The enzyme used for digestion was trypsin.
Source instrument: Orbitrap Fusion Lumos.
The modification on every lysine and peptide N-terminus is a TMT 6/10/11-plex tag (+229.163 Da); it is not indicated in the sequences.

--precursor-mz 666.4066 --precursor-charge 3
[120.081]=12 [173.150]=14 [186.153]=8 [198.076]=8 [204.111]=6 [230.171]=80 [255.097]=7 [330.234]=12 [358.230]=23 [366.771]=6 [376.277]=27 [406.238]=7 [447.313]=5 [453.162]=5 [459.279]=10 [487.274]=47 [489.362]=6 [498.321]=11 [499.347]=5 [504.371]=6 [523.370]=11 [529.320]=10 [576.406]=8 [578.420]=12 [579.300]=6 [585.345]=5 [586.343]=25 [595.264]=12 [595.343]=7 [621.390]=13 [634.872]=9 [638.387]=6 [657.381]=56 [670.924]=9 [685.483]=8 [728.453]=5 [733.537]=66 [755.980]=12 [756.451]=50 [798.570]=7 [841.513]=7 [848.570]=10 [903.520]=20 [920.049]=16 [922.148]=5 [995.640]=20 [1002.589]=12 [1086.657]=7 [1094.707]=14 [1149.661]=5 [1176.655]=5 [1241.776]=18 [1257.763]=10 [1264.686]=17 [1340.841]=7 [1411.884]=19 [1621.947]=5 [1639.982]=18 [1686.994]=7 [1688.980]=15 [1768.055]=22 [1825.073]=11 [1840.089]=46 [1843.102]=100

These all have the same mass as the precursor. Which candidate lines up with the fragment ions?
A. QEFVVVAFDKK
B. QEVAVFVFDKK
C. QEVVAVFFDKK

B: QEVAVFVFDKK. Number of matched b and y ions: 13 for A, 23 for B and 18 for C.

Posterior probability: 99%
Ion assignments: 376.277 = y1 +K, 733.537 = y2 +K, 848.570 = y3 +D, 995.640 = y4 +F, 498.321 = y4++, 1094.707 = y5 +V, 1241.776 = y6 +F, 621.390 = y6++, 1340.841 = y7 +V, 670.924 = y7++, 1411.884 = y8 +A, 755.980 = y9++ +V, 1639.982 = y10 +E, 358.230 = b1 +Q, 487.274 = b2 +E, 586.343 = b3 +V, 657.381 = b4 +A, 756.451 = b5 +V, 903.520 = b6 +F, 1002.589 = b7 +V, 1149.661 = b8 +F, 1264.686 = b9 +D, 1621.947 = b10 +K, 330.234 = a1, 459.279 = a2, 728.453 = a5, 120.081 = imm. F, 230.171 = intact tag